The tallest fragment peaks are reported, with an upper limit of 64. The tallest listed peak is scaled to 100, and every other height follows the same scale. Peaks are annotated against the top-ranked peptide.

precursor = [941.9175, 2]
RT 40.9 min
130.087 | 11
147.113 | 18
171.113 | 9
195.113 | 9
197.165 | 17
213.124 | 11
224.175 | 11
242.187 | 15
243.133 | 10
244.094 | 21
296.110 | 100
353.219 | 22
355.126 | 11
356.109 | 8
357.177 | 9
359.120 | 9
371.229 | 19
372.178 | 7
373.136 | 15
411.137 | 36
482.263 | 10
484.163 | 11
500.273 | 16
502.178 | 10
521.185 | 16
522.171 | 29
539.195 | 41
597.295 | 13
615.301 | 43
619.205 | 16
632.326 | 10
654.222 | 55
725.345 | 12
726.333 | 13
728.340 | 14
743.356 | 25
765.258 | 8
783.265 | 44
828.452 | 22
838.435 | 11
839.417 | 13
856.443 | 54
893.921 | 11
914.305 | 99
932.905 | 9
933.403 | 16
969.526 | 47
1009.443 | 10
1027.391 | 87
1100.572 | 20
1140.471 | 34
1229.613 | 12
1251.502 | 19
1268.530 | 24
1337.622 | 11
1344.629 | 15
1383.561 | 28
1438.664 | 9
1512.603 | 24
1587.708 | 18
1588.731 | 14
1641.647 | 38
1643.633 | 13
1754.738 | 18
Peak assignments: y1 147.11 | y2 296.11 | y3 411.14 | y4 539.20 | y5 654.22 | y6 783.27 | y7 914.31 | y8 1027.39 | y9 1140.47 | y10 1268.53 | y11 1383.56 | y12 1512.60 | y13 1641.65 | y14 1754.74 | b2 242.19 | b3 371.23 | b4 500.27 | b5 615.30 | b6 743.36 | b7 856.44 | b8 969.53 | b9 1100.57 | b10 1229.61 | b11 1344.63 | y1-NH3 130.09 | y4-H2O 521.19 | y4-NH3 522.17 | y6-H2O 765.26 | y10-NH3 1251.50 | b2-H2O 224.18 | b3-H2O 353.22 | b4-H2O 482.26 | b5-H2O 597.30 | b6-H2O 725.35 | b6-NH3 726.33 | b7-H2O 838.44 | b7-NH3 839.42 | b12-NH3^2 728.34 | a7 828.45 | precursor-H2O^2 932.91 | precursor-NH3^2 933.40 | int. LE 243.13 | int. DQ 244.09 | int. EDQ-H2O 355.13 | int. DQI 357.18 | int. DQN[+0.9840] 359.12 | int. LEE 372.18 | int. EDQ 373.14 | int. EEDQ 502.18
Peptide: KLEEDQIIMEDQN[+0.9840]C[+45.9877]K - very high
Modifications: deamidation on N13 and methylthio (MMTS) blocking on C14
Chemical formula: C76H127N19O30S3
Precursor error: +2.4 ppm
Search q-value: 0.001
Protein: Myosin-9 (Myh9, Q8VDD5)
Residues: 975-989
Organism: Mus musculus
Observed mass: 1881.820 Da

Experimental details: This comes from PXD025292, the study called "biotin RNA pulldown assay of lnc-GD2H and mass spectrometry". Taxonomy: Mus musculus. Experimental condition: strain: C2C12; material: myoblast cell protein extract; treatment: biotinylated lnc-GD2H RNA pulldown; extract: streptavidin RNA pulldown, excised gel band. The sample was digested using trypsin. Spectra from Q Exactive.